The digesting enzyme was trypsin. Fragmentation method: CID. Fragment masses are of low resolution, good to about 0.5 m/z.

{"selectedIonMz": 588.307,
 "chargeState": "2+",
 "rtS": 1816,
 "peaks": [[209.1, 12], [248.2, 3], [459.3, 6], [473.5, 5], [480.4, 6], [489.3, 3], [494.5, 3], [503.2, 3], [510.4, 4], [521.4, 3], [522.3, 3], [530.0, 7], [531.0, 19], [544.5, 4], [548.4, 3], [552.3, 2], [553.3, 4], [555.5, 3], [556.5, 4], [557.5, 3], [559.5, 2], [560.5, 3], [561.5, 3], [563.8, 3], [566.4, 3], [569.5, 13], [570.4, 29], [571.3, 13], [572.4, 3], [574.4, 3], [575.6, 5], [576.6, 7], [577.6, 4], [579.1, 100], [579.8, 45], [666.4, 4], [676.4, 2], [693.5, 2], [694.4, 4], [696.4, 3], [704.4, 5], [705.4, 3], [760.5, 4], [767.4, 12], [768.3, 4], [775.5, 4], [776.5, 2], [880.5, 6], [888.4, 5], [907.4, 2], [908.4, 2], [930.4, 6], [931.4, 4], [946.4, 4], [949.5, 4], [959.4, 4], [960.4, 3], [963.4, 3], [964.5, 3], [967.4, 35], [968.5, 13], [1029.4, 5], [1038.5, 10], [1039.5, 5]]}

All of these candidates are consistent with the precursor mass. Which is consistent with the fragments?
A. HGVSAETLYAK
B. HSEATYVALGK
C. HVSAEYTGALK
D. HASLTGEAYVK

The answer is D. b and y ions matched to peaks: 3 for A, 2 for B, 3 for C and 11 for D.

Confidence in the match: very high
Peak annotations: {"b2": 209.1, "y4": 480.4, "b5": 510.4, "p-H2O^2": 579.1, "y6": 666.4, "b7": 696.4, "y7 or b8": 767.4, "y8": 880.5, "b9": 930.4, "b9 M+1": 931.4, "y9-H2O": 949.5, "y9": 967.4, "y9 M+1": 968.5, "b10": 1029.4, "y10": 1038.5, "y10 M+1": 1039.5}